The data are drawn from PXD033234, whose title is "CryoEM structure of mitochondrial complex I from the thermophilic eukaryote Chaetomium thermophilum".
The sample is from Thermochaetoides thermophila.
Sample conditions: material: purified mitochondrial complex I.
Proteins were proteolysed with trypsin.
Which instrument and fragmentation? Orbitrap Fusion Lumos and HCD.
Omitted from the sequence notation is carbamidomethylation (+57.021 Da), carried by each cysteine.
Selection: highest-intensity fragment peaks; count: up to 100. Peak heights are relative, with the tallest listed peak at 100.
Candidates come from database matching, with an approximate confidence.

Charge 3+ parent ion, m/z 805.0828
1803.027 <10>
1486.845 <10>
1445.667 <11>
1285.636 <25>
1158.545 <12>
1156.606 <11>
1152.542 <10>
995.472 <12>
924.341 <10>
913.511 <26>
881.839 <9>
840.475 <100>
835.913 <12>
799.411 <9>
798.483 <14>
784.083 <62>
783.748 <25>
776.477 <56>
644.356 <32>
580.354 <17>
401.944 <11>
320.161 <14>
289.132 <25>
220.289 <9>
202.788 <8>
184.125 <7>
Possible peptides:
1. RVITNTLDENECKPVPPM(+15.99)KR 90%
Elemental formula: C101H173N31O33S2; Share of listed intensity explained: 78%; Bonds covered: 8 of 19; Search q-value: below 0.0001; Species: Chaetomium thermophilum; Precursor neutral mass: 2412.227 Da; Stretches of unproven order: R1-L7, E9-N10, P16-R20
Fragment assignments: y5 644.356; y7 840.475; b7 798.483; b8 913.511; b10 1156.606; b11 1285.636; b12 1445.667; b14 2+ 835.913; y5-CH4SO 580.354; y7-CH4SO 776.477; parent-CH4SO 3+ 783.748; parent-NH3 3+ 799.411; int(CK) 289.132; parent-CH4SO 3+ 13C 784.083